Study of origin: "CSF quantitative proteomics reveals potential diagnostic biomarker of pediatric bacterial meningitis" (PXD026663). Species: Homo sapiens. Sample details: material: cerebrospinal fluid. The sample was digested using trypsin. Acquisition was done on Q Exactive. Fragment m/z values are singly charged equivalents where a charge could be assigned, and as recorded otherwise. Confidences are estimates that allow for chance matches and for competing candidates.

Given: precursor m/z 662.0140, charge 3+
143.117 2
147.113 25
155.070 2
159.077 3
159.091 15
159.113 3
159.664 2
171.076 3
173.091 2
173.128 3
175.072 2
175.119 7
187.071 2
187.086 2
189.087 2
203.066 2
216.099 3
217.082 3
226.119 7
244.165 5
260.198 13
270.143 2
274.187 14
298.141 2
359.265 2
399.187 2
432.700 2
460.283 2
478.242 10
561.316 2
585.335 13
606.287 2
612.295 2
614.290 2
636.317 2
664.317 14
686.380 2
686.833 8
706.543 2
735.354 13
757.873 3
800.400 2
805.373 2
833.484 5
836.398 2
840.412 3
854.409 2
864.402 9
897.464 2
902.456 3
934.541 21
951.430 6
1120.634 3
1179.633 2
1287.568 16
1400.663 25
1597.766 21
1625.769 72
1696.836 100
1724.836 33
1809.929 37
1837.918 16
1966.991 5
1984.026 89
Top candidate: unknown